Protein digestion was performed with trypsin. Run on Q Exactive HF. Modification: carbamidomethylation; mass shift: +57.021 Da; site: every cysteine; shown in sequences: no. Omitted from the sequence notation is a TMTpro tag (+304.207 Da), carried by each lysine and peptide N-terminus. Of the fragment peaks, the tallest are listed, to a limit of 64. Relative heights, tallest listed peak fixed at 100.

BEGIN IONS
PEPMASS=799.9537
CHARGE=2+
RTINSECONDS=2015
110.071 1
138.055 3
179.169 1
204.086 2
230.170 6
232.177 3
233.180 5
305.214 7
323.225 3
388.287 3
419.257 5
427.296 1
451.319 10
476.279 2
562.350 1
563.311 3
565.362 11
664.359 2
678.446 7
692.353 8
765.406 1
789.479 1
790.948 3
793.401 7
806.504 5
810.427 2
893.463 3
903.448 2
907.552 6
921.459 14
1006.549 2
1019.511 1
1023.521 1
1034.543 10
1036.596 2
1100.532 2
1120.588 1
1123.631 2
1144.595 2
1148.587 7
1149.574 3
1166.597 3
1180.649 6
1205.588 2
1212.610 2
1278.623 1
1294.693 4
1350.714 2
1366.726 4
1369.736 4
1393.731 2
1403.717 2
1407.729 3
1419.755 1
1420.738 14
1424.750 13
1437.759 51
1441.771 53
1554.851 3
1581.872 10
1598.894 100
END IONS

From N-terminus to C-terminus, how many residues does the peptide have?
The peptide is 9 residues long.

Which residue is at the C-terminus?
That is lysine (K).

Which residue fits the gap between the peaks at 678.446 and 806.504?
The gap comes to 128.058. The residue that fits is glutamine (Q), residue mass 128.059.

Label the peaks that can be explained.
  451.319 y1
  565.362 y2
  678.446 y3
  806.504 y4
  907.552 y5
  1036.596 y6
  1123.631 y7
  1180.649 y8
  419.257 b1
  476.279 b2
  563.311 b3
  692.353 b4
  793.401 b5
  921.459 b6
  1034.543 b7
  1148.587 b8
  789.479 y4-NH3
  903.448 b6-H2O
  664.359 a4
  765.406 a5
  893.463 a6
  1006.549 a7
  1120.588 a8
  790.948 precursor-H2O²⁺
  1598.894 precursor
  305.214 whole tag

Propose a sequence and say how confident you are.
NGSETQLNK [99%]

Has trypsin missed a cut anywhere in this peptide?
No site was missed.

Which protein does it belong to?
MAP kinase-activating death domain protein (Madd, O08873), residues 1456 to 1464.

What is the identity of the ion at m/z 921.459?
The identity of the m/z 921.459 peak is b6: the first 6 residues (NGSETQ), charge 1+.

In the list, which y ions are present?
y1, y2, y3, y4, y5, y6, y7 and y8.